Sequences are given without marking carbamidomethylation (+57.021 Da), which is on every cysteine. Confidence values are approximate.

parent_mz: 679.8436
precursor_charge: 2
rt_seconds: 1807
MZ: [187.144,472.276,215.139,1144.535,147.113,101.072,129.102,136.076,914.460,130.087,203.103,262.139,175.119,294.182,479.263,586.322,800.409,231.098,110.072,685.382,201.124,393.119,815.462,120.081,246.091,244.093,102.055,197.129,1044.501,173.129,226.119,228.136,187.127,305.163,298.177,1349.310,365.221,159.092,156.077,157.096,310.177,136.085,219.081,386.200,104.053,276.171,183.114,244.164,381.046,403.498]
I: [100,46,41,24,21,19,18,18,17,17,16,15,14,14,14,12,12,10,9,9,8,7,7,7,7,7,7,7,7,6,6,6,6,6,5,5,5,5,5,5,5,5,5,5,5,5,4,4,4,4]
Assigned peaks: 147.113 is y(1); 262.139 is y(2); 472.276 is y(4); 586.322 is y(5); 685.382 is y(6); 800.409 is y(7); 914.460 is y(8); 1144.535 is y(10); 215.139 is b(2); 129.102 is y(1)-H2O; 130.087 is y(1)-NH3; 197.129 is b(2)-H2O; 298.177 is b(3)-H2O; 187.144 is a(2); 203.103 is internal-TE-CO; 231.098 is internal-TE; 244.093 is internal-EN; 102.055 is imm E
Best candidate: TLTENDVNPIDK
Certainty: confident
Elemental formula: C57H95N15O23 | Monoisotopic mass: 1357.6725 Da | Mass error: +0.1 ppm | Bond coverage: 8 of 11 | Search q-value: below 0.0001 | Order not shown by the fragments: T1-L2, T3-E4, P9-I10

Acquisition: The protease used was trypsin. Spectra were acquired by HCD fragmentation.